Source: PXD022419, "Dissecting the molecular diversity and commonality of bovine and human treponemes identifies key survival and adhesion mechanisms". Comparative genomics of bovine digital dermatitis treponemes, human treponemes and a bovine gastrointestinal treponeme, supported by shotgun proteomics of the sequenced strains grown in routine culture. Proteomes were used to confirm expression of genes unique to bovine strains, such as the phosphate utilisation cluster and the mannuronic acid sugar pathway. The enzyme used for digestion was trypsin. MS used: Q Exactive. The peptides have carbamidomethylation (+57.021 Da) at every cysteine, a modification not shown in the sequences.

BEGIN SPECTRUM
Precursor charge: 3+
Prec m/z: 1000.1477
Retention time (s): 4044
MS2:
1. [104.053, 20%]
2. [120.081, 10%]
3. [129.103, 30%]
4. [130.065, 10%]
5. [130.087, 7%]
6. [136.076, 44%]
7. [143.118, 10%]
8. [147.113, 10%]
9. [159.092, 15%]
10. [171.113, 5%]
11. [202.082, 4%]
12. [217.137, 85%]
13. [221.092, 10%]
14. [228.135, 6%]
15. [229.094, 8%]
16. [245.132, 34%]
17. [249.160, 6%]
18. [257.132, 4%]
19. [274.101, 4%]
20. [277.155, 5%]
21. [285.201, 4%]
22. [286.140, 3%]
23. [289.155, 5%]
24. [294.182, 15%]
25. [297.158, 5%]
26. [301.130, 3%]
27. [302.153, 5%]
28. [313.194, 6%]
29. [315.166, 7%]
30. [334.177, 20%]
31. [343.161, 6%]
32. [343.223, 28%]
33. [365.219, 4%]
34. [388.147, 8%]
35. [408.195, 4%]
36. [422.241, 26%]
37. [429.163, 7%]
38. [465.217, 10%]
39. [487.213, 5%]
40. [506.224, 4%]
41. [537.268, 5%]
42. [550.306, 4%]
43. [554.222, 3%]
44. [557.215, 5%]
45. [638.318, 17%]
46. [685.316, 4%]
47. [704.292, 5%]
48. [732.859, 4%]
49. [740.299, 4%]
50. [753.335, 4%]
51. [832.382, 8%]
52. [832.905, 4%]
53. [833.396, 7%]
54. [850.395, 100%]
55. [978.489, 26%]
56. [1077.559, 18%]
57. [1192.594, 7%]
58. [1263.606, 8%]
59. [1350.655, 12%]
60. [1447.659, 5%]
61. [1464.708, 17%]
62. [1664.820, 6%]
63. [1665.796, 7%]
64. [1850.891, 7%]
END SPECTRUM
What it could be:
* MLYGLGDGLNNWSINSADVKPDTDGAFK 99%
Mods: none
Mass error: +1.1 ppm
Share of listed intensity explained: 84%
Residues the ladder does not order: M1-L2, L5-N11, S13-I14, S16-A17
Peaks accounted for: y1+ (147.11), y2+ (294.18), y3+ (365.22), y4+ (422.24), y5+ (537.27), y6+ (638.32), y7+ (753.34), y8+ (850.40), y9+ (978.49), y10+ (1077.56), y11+ (1192.59), y13+ (1350.66), y14+ (1464.71), y14++ (732.86), y16+ (1664.82), y16++ (832.91), y17+ (1850.89), b2+ (245.13), b3+ (408.20), b4+ (465.22), y1-H2O+ (129.10), y1-NH3+ (130.09), y2-NH3+ (277.16), y8-H2O+ (832.38), y14-NH3+ (1447.66), a2+ (217.14), internal GL-CO (143.12), internal GL (171.11), internal NS (202.08), internal YG (221.09), internal LN (228.14), internal NN (229.09), internal LGD (286.14), internal SIN-H2O (297.16), internal NW (301.13), internal SIN (315.17), internal LYG (334.18), internal GLGD (343.16), internal NSAD (388.15), internal PDTD (429.16), imm. M (104.05), imm. F (120.08), imm. Y (136.08), imm. W (159.09)